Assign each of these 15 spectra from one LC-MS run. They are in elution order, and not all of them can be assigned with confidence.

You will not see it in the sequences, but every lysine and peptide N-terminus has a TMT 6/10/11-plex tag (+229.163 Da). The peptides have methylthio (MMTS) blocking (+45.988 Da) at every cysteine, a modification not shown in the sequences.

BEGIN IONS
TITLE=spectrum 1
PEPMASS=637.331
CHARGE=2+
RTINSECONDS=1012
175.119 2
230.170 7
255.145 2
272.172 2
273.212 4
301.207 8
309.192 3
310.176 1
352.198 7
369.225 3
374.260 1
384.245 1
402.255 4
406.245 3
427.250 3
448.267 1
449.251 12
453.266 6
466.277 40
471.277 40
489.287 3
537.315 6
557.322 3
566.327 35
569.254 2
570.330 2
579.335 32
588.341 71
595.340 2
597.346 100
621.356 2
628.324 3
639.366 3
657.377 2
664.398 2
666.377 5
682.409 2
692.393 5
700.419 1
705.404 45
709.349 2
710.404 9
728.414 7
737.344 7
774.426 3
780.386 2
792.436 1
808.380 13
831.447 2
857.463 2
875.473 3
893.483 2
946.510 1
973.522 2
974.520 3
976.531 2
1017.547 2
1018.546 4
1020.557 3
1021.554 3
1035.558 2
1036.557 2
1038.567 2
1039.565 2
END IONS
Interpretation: ATS[Phospho]PAAPPPR (fairly confident, 95%); AT[Phospho]SPAAPPPR (doubtful, 5%)
PTMs: phosphorylation on S3
Cleavages seen: 8 of 9
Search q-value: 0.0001
Protein: Synemin (Synm, Q70IV5)
Assigned peaks, taking the likeliest candidate: 175.12 y1, 230.17 tag ion, 255.15 y2-17, 272.17 y2, 273.21 a1, 301.21 b1, 352.20 y3-17, 369.23 y3, 374.26 a2, 384.25 b2-18, 402.26 b2, 448.27 y4-18, 449.25 y4-17, 466.28 y4, 471.28 b3-98, 537.32 y5, 569.25 b3, 588.34 parent-98^2, 628.32 parent-18^2, 639.37 b5-98, 705.40 y7, 709.35 a5, 710.40 b6-98, 737.34 b5, 774.43 y8-98, 780.39 a6, 808.38 b6, 875.47 y9-98

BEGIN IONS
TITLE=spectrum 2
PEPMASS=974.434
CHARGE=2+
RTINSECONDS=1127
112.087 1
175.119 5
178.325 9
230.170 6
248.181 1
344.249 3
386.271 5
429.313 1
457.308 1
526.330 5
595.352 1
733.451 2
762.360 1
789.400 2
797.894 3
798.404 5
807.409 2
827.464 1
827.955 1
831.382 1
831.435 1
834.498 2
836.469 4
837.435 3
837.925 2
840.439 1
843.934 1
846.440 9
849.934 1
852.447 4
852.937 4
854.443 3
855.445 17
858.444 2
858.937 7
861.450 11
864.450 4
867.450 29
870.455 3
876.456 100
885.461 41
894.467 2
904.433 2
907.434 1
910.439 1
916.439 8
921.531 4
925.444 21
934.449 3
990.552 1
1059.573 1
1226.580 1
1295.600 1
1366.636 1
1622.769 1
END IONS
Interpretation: RAS[Phospho]CSS[Phospho]STGGSKR (leaning, 80%); RAS[Phospho]CSSS[Phospho]TGGSKR (doubtful, 5%)
Protein: Glycogen [starch] synthase, muscle (Gys1, Q9Z1E4)
Assigned peaks, taking the likeliest candidate: 112.09 imm R-17, 175.12 y1, 230.17 tag ion, 386.27 b1, 429.31 a2, 457.31 b2, 526.33 b3-98, 733.45 y5, 762.36 b5-98, 834.50 y6, 921.53 y7, 925.44 parent-98^2, 990.55 y8-98, 1226.58 y10-98

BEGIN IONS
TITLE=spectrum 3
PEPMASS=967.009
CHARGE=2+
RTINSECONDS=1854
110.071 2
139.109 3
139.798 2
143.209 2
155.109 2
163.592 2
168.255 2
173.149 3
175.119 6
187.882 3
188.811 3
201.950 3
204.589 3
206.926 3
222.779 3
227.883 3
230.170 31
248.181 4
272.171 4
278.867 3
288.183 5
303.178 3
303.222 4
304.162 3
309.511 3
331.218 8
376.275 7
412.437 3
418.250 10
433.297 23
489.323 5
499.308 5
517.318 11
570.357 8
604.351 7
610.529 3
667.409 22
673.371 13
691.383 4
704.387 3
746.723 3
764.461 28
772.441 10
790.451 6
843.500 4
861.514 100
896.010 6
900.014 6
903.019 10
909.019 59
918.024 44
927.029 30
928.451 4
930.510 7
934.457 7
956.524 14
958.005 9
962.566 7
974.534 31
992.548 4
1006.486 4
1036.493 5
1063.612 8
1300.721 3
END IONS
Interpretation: TSVSSVT[Phospho]TPPPHGK (tentative, 55%); TSVSS[Phospho]VTTPPPHGK (doubtful, 20%); TSVSSVTT[Phospho]PPPHGK (doubtful, 15%)
Assigned peaks, taking the likeliest candidate: 110.07 imm H, 230.17 tag ion, 303.22 a1, 331.22 b1, 376.28 y1, 418.25 b2, 433.30 y2, 489.32 a3, 499.31 b3-18, 517.32 b3, 570.36 y3, 604.35 b4, 667.41 y4, 673.37 b5-18, 691.38 b5, 764.46 y5, 772.44 b6-18, 790.45 b6, 861.51 y6, 918.02 parent-98^2, 958.01 parent-18^2, 962.57 y7, 974.53 b8-98

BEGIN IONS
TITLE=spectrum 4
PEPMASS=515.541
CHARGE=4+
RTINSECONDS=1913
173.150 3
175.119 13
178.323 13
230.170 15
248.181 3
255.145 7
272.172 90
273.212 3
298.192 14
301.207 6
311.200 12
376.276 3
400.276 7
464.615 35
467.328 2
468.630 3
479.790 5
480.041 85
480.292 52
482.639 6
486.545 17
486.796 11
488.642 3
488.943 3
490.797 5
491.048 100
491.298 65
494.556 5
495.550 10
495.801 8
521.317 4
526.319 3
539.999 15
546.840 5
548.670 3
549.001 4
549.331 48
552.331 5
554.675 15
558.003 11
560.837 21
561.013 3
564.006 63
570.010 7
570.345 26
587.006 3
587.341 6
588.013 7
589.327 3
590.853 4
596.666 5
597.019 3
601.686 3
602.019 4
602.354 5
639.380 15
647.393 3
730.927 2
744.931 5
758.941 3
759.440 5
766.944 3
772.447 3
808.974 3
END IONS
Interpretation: AVTS[Phospho]PPRVKSPEPR (fairly confident, 85%); AVTSPPRVKS[Phospho]PEPR (doubtful, 5%)
PTMs: phosphorylation on S4
Cleavages seen: 6 of 13
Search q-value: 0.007
Protein: Titin (Ttn, A2ASS6)
Assigned peaks, taking the likeliest candidate: 175.12 y1, 230.17 tag ion, 255.15 y2-17, 272.17 y2, 273.21 a1, 301.21 b1, 400.28 b2, 464.62 y10^3, 491.05 parent-98^4, 491.30 parent-98^4 13C, 521.32 y7^2, 570.35 b4-98, 590.85 y8-17^2, 596.67 b12^3, 639.38 y9-17^2, 730.93 y11-98^2, 772.45 b10-18^2

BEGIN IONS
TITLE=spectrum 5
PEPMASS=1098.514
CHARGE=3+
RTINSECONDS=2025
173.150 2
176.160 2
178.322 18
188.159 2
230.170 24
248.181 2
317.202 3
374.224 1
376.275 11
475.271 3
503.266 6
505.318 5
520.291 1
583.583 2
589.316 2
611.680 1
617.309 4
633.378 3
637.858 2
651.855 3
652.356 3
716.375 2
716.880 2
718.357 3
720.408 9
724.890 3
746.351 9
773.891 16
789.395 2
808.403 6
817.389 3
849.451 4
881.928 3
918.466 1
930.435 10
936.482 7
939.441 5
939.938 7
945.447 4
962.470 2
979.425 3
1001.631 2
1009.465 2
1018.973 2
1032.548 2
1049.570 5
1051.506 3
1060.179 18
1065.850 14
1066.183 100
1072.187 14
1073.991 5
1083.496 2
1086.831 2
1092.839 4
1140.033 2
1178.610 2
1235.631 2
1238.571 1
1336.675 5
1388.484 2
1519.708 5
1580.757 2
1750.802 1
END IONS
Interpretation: SGENEAQKEDS[Phospho]EDTGELSESQEK (confident, 99%)
PTMs: phosphorylation on S11
Cleavages seen: 21 of 22
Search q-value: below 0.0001
Protein: SH3 domain-binding glutamic acid-rich protein (Sh3bgr, Q9WUZ7)
Assigned peaks: 230.17 tag ion, 317.20 b1, 374.22 b2, 376.28 y1, 475.27 a3, 503.27 b3, 505.32 y2, 589.32 a4, 617.31 b4, 633.38 y3, 651.86 b8^2, 652.36 b8^2 13C, 716.38 b9^2, 716.88 b9^2 13C, 718.36 a5, 720.41 y4, 746.35 b5, 773.89 b10^2, 789.40 a6, 808.40 b11-98^2, 817.39 b6, 849.45 y5, 918.47 y6-18, 930.44 b13-98^2, 936.48 y6, 945.45 b7, 979.43 b13^2, 1009.47 b15-98^2, 1032.55 y7-17, 1049.57 y7, 1065.85 parent-98^3, 1073.99 b16-98^2, 1092.84 parent-17^3, 1178.61 y8, 1235.63 y9, 1238.57 b19-98^2, 1336.68 y10, 1580.76 y12

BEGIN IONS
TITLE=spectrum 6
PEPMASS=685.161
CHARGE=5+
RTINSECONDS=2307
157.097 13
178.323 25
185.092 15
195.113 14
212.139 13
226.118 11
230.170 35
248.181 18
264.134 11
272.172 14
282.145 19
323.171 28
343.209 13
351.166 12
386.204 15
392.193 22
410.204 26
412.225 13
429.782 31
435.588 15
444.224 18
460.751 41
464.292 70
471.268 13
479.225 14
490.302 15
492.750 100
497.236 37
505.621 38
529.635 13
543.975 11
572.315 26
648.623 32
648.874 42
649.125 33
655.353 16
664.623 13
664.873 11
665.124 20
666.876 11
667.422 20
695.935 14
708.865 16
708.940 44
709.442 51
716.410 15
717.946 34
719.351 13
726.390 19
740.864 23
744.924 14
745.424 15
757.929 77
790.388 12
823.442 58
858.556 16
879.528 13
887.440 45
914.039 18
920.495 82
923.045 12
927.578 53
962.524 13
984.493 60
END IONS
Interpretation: RKDS[Phospho]PPLVTPPQSPPSSQPPAM[Oxidation]TQAPR (confident, 99%)
PTMs: phosphorylation on S4 and oxidation on M22
Cleavages seen: 13 of 26
Protein: Smoothelin-like protein 2 (Smtnl2, Q8CI12)
Assigned peaks: 157.10 SP-28 internal, 185.09 SP internal, 195.11 PP internal, 226.12 PQ internal, 230.17 tag ion, 264.13 SPP-18 internal, 272.17 y2, 282.15 SPP internal, 323.17 PPQ internal, 343.21 y3, 410.20 PPQS internal, 412.23 y8-64^2, 429.78 b3^2, 444.22 y8^2, 460.75 y9-64^2, 464.29 b4-98^2, 471.27 y4, 492.75 y9^2, 497.24 PPSSQ internal, 543.98 b10^3, 572.32 y5, 655.35 y6-64, 666.88 b7^2, 667.42 b8-98^2, 708.87 y14-64^2, 716.41 b8^2, 717.95 b9-98^2, 719.35 y6, 726.39 y7-64, 740.86 y14^2, 757.93 b9-18^2, 790.39 y7, 823.44 y8-64, 858.56 b3, 887.44 y8, 920.50 y9-64, 927.58 b4-98, 962.52 b13-18^2, 984.49 y9

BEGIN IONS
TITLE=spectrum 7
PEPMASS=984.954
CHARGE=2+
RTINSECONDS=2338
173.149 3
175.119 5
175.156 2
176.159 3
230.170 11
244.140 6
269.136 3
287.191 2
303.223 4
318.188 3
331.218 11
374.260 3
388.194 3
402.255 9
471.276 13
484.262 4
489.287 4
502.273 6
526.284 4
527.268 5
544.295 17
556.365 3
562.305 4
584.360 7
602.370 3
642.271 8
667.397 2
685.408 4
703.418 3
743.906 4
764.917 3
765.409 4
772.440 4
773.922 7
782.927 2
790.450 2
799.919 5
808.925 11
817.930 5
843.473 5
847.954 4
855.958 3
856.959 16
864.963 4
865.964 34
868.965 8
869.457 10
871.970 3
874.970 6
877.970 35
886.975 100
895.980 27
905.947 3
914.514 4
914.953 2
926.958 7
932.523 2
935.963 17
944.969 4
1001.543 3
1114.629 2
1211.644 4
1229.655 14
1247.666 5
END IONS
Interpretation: TASLTSAAS[Phospho]IDGSRS[Phospho]R (fairly confident, 90%); TASLTSAAS[Phospho]IDGS[Phospho]RSR (doubtful, 5%)
PTMs: phosphorylation on S9 and phosphorylation on S15
Cleavages seen: 9 of 15
Protein: Protein NDRG2 (Ndrg2, Q9QYG0)
Assigned peaks, taking the likeliest candidate: 175.12 y1, 230.17 tag ion, 244.14 y2-98, 303.22 a1, 331.22 b1, 374.26 a2, 402.26 b2, 471.28 b3-18, 489.29 b3, 544.30 y5-98, 584.36 b4-18, 602.37 b4, 642.27 y5, 685.41 b5-18, 703.42 b5, 765.41 b14-98^2, 772.44 b6-18, 790.45 b6, 843.47 b7-18, 914.51 b8-18, 932.52 b8, 935.96 parent-98^2, 1001.54 b9-98, 1114.63 b10-98, 1229.66 b11-98

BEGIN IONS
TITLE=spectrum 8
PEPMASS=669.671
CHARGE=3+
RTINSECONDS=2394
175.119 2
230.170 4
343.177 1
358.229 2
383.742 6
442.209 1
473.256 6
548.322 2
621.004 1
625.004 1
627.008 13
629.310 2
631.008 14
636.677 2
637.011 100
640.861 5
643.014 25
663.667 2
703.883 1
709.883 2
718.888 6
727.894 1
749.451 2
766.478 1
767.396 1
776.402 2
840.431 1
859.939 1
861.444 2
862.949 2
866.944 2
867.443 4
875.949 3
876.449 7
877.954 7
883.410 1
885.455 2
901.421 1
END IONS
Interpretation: QDSS[Phospho]GQSLESFKR (tentative, 60%); QDS[Phospho]SGQSLESFKR (doubtful, 35%)
Protein: Myosin-binding protein C, fast-type (Mybpc2, Q5XKE0)
Assigned peaks, taking the likeliest candidate: 175.12 y1, 230.17 tag ion, 358.23 b1, 383.74 y4^2, 473.26 b2, 548.32 y7^2, 629.31 b4-98, 637.01 parent-98^3, 640.86 y9^2, 663.67 parent-18^3, 718.89 y11-98^2, 749.45 y4-17, 766.48 y4, 776.40 y12-98^2, 901.42 b7-98

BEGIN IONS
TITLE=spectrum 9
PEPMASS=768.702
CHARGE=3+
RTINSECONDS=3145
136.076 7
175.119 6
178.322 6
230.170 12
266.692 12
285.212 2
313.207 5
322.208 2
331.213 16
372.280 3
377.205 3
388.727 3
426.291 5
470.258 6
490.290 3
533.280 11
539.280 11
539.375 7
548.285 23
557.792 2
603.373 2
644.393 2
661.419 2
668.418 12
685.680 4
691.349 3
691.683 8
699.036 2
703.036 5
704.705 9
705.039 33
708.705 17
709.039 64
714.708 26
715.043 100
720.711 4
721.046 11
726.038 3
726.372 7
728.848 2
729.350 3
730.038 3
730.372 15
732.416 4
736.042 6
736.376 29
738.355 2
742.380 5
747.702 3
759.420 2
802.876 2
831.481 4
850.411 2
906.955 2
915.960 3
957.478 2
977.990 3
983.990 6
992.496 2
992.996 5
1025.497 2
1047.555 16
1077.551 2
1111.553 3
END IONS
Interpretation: M[Oxidation]LLEYTDSS[Phospho]YDEKR (tentative, 50%); M[Oxidation]LLEYTDS[Phospho]SYDEKR (tentative, 45%)
Protein: Glutathione S-transferase Mu 1 (Gstm1, P10649)
Assigned peaks, taking the likeliest candidate: 136.08 imm Y, 175.12 y1, 230.17 tag ion, 266.69 y2^2, 322.21 y3-18^2, 331.21 y3^2, 377.21 b1, 388.73 y4^2, 426.29 b2-64, 470.26 y5^2, 490.29 b2, 539.38 b3-64, 548.29 y7-98^2, 603.37 b3, 644.39 y3-17, 661.42 y3, 668.42 b4-64, 732.42 b4, 736.04 parent-98^3, 759.42 y4-17, 831.48 b5-64, 1047.56 b7-64, 1111.55 b7

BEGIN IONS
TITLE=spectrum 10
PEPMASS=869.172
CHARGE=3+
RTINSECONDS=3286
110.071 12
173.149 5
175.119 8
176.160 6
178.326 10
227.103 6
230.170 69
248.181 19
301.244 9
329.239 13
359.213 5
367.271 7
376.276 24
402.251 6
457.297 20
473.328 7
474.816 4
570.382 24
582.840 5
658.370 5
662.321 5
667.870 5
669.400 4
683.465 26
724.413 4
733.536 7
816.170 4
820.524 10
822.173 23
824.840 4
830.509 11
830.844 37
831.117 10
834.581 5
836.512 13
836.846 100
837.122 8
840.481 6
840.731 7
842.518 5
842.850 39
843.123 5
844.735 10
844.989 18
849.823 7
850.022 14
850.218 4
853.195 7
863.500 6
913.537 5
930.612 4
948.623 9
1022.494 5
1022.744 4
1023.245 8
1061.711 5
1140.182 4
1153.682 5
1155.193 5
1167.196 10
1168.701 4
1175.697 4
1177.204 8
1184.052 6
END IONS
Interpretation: VQLLHT[Phospho]QNTSLINTKK (tentative, 60%); VQLLHTQNTS[Phospho]LINTKK (doubtful, 20%); VQLLHTQNT[Phospho]SLINTKK (doubtful, 15%)
Assigned peaks, taking the likeliest candidate: 110.07 imm H, 230.17 tag ion, 301.24 a1, 329.24 b1, 367.27 y2^2, 376.28 y1, 402.25 b5-17^2, 457.30 b2, 474.82 y4^2, 570.38 b3, 683.47 b4, 733.54 y2, 820.52 b5, 834.58 y3, 836.51 parent-98^3, 863.50 parent-17^3, 930.61 y4-18, 948.62 y4, 1061.71 y5

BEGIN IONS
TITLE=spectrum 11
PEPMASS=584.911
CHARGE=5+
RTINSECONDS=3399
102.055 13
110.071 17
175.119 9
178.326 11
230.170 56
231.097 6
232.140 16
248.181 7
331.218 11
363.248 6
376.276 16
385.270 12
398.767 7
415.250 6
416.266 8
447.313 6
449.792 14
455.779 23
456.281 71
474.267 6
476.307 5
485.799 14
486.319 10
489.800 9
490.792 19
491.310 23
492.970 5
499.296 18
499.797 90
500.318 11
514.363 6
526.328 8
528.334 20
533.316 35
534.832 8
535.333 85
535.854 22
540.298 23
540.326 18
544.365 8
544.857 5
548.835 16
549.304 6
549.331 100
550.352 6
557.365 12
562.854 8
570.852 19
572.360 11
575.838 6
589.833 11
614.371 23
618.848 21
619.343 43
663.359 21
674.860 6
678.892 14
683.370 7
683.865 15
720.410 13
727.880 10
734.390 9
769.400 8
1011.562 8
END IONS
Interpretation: KLS[Phospho]ETVEETEGNSFKLEGR (confident, 99%)
PTMs: phosphorylation on S3
Cleavages seen: 11 of 18
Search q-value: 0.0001
Protein: Titin (Ttn, A2ASS6)
Assigned peaks: 102.06 imm E, 175.12 y1, 230.17 tag ion, 232.14 y2, 385.27 b3-98^2, 416.27 y5^2, 449.79 b4-98^2, 474.27 y4, 489.80 y6^2, 500.32 b5-98^2, 533.32 y7^2, 540.30 b5-18^2, 549.30 b5^2, 589.83 b6-18^2, 614.37 b7-98^2, 618.85 y9^2, 663.36 b7^2, 674.86 y10-17^2, 678.89 b8-98^2, 683.37 y10^2, 727.88 b8^2, 769.40 b9-18^2

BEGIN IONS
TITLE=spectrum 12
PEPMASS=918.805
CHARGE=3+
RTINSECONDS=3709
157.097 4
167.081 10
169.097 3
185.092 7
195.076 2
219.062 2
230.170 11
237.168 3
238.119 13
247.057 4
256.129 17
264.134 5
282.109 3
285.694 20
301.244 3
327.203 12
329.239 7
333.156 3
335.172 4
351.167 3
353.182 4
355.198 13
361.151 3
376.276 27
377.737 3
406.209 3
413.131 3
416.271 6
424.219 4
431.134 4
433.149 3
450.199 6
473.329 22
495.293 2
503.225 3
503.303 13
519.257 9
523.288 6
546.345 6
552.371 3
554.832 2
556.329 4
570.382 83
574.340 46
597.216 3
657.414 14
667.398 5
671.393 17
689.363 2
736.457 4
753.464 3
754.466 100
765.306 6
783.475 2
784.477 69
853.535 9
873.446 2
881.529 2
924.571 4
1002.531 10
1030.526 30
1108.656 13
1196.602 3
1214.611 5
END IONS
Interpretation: VSSAPIPCPSPS[Phospho]PAPSAVPSPPK (fairly confident, 95%)
PTMs: phosphorylation on S12
Cleavages seen: 17 of 22
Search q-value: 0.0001
Protein: BAG family molecular chaperone regulator 3 (Bag3, Q9JLV1)
Assigned peaks: 157.10 PS-28 internal, 167.08 PS-18 internal, 169.10 AP internal, 185.09 PS internal, 219.06 PC-28 internal, 230.17 tag ion, 237.17 y2^2, 238.12 SAP-18 internal, 247.06 PC internal, 256.13 SAP internal, 285.69 y3^2, 301.24 a1, 329.24 b1, 353.18 PAPS internal, 355.20 PSAV internal, 376.28 y1, 377.74 y5^2, 416.27 b2, 424.22 PAPSA internal, 433.15 PS[Phospho]PA internal, 473.33 y2, 503.30 b3, 523.29 PAPSAV internal, 546.35 a4, 552.37 y3-18, 554.83 y9^2, 556.33 b4-18, 570.38 y3, 574.34 b4, 657.41 y4, 671.39 b5, 736.46 y5-18, 754.47 y5, 784.48 b6, 853.54 y6, 881.53 b7, 924.57 y7, 1002.53 a8, 1030.53 b8, 1108.66 y9, 1196.60 b10-18, 1214.61 b10

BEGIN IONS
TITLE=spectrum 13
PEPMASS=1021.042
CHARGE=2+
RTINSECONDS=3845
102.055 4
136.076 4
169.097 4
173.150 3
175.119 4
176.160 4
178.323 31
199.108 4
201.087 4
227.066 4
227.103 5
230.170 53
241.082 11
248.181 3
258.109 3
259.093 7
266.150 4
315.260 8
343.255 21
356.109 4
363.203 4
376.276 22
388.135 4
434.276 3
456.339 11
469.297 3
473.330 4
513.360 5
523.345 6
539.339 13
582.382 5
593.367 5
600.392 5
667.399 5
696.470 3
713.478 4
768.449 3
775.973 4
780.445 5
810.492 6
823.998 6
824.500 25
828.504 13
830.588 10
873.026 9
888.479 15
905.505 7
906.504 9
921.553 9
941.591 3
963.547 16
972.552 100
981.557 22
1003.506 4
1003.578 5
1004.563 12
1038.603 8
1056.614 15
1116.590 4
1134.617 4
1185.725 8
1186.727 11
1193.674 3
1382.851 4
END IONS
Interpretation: LLGSIDIDHT[Phospho]QYK (confident, 99%)
PTMs: phosphorylation on T10
Cleavages seen: 12 of 12
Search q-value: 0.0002
Assigned peaks: 136.08 imm Y, 230.17 tag ion, 315.26 a1, 343.26 b1, 376.28 y1, 456.34 b2, 513.36 b3, 539.34 y2, 582.38 b4-18, 600.39 b4, 667.40 y3, 713.48 b5, 810.49 b6-18, 828.50 b6, 941.59 b7, 1038.60 b8-18, 1056.61 b8, 1193.67 b9

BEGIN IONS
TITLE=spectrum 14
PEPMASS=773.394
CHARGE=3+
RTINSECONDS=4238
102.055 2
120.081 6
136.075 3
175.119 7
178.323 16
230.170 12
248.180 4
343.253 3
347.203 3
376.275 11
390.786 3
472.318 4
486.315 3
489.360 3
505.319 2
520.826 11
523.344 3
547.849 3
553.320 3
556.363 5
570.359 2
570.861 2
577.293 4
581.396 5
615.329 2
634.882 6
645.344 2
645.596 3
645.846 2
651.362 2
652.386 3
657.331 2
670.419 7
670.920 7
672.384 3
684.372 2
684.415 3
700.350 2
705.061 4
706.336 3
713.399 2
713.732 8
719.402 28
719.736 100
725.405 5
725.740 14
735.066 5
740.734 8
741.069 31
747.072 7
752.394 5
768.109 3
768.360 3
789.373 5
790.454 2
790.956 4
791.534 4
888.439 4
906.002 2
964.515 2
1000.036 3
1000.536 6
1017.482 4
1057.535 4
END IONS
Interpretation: LVRPLYS[Phospho]VEVM[Oxidation]ETETAR (fairly confident, 90%)
PTMs: phosphorylation on S7 and oxidation on M11
Cleavages seen: 6 of 16
Protein: Titin (Ttn, A2ASS6)
Assigned peaks: 102.06 imm E, 136.08 imm Y, 175.12 y1, 230.17 tag ion, 343.25 b1, 347.20 y3, 486.32 b6^2, 520.83 b7-98^2, 570.36 b8-98^2, 570.86 b8-98^2 13C, 577.29 y5, 581.40 b3-17, 634.88 b9-98^2, 684.42 b10-98^2, 706.34 y6, 740.73 parent-98^3, 789.37 y7-64, 791.53 b5-17, 888.44 y8-64, 1017.48 y9-64

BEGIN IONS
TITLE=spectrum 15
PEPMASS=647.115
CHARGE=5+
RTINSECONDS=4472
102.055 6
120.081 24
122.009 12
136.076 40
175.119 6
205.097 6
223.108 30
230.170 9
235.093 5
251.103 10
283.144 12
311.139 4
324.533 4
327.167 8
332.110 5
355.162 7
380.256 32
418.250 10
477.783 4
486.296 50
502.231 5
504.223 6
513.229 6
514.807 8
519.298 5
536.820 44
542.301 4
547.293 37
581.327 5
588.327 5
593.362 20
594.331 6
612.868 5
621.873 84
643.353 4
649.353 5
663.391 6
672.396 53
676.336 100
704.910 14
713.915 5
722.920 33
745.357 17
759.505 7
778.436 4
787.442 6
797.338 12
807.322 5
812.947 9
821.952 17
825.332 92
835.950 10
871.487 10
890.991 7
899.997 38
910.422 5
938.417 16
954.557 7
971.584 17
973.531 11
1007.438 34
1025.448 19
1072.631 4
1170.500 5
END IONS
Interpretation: STEECLSYFGVS[Phospho]ETTGLTPDQVKR (leaning, 80%); STEECLSYFGVSETT[Phospho]GLTPDQVKR (doubtful, 10%); STEECLSYFGVSET[Phospho]TGLTPDQVKR (doubtful, 10%)
Protein: Sarcoplasmic/endoplasmic reticulum calcium ATPase 1 (Atp2a1, Q8R429)
Assigned peaks, taking the likeliest candidate: 102.06 imm E, 120.08 imm F, 136.08 imm Y, 175.12 y1, 205.10 FG internal, 223.11 SY-28 internal, 230.17 tag ion, 251.10 SY internal, 283.14 YF-28 internal, 311.14 YF internal, 324.53 y6^3, 380.26 y4^2, 418.25 b2, 477.78 y6-17^2, 486.30 y6^2, 519.30 a3, 536.82 y7^2, 547.29 b3, 593.36 y8^2, 612.87 y9-18^2, 621.87 y9^2, 663.39 y10-18^2, 672.40 y10^2, 676.34 b4, 713.92 y11-18^2, 722.92 y11^2, 759.51 y4, 778.44 y12-18^2, 787.44 y12^2, 797.34 a5, 807.32 b5-18, 821.95 y13-98^2, 825.33 b5, 871.49 y14-98^2, 900.00 y15-98^2, 910.42 a6, 938.42 b6, 954.56 y6-17, 971.58 y6, 973.53 y16-98^2, 1007.44 b7-18, 1025.45 b7, 1072.63 y7, 1170.50 b8-18

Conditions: The biological material was derived from Mus musculus. Recorded for this sample: strain: C57BL/6J; material: quadriceps muscle; extract: TiO2 phosphopeptide enrichment (acetyl-lysine flow-through); sex: male; mixed groups: young, aged, aged + Corylin, pooled reference. The enzyme used for digestion was trypsin. The instrument used was Orbitrap Fusion Lumos.